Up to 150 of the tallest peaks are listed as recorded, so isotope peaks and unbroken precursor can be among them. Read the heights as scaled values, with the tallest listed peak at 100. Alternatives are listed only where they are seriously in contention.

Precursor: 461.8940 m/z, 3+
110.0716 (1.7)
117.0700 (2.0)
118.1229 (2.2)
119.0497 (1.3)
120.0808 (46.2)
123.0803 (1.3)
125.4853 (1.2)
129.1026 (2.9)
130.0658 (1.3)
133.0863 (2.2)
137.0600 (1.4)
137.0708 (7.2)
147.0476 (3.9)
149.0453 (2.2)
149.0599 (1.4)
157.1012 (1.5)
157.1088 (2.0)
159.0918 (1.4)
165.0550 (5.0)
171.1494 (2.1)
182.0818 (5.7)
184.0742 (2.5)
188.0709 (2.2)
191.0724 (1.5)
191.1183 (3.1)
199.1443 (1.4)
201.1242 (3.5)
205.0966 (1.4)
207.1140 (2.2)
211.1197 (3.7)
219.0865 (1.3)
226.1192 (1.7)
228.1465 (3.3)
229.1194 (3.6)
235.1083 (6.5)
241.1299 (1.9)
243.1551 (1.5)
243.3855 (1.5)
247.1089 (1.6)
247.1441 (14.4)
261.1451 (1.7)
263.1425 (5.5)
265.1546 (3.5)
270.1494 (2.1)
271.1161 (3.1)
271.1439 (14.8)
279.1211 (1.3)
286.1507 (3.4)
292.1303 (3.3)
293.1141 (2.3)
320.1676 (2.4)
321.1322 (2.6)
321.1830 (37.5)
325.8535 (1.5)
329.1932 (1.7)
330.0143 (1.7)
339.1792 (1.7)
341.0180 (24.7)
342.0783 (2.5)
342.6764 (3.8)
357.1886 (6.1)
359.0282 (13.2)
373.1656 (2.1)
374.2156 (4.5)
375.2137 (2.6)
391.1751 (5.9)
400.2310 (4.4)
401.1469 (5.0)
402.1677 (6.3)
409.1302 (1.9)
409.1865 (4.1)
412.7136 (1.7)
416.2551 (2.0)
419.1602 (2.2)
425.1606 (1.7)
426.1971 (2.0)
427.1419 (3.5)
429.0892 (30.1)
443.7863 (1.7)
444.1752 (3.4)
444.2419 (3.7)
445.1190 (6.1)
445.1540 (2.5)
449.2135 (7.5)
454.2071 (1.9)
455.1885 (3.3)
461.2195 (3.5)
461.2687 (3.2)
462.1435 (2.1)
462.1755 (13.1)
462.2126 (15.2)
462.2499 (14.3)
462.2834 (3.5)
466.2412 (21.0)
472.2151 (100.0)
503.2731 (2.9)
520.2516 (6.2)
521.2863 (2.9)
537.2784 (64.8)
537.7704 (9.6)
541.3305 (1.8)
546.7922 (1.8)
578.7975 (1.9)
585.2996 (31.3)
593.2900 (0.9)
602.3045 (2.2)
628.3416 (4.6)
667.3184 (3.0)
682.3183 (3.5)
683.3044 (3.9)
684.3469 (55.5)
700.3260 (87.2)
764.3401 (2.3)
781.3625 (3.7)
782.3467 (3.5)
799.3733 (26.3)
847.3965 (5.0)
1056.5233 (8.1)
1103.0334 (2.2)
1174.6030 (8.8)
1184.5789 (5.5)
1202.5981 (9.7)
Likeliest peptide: READLDFARQY
Conf.: almost certain
Runners-up: none found
Modified residues: none; Elemental formula: C60H90N18O20; Error: +1.7 ppm; Species: Homo sapiens; Order not shown by the fragments: R1-E2
Peak labels: 472.2151 b4, 700.3260 b6, 537.2784 y4, 684.3469 y5, 120.0808 imm. F, 585.2996 b5, 799.3733 y6, 466.2412 y3, 1202.5981 b10, 537.7704 b9^2, 1174.6030 a10, 1056.5233 b9-18, 449.2135 y3-17, 520.2516 y4-17, 357.1886 b3, 182.0818 y1, 1184.5789 b10-18, 847.3965 b7, 683.3044 b6-17, 342.6764 y5^2, 781.3625 y6-18, 229.1194 int DL, 782.3467 y6-17, 201.1242 int DL-28, 682.3183 b6-18, 286.1507 b2, 228.1465 int AR, 292.1303 y2-18, 455.1885 b4-17, 667.3184 y5-17, 503.2731 int FARQ, 375.2137 int FAR, 293.1141 y2-17, 454.2071 b4-18, 339.1792 b3-18, 329.1932 a3, 593.2900 b10-17^2

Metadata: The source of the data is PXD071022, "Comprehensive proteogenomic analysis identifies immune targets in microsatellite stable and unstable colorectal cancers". The analysed material came from Homo sapiens. The sample: material: primary tumor tissue (sigmoid colon); clinical group: colon adenocarcinoma; extract: HLA class I peptides (W6/32 immunoprecipitation). The peptides were measured without protease digestion. The mass spectrometer was Orbitrap Ascend.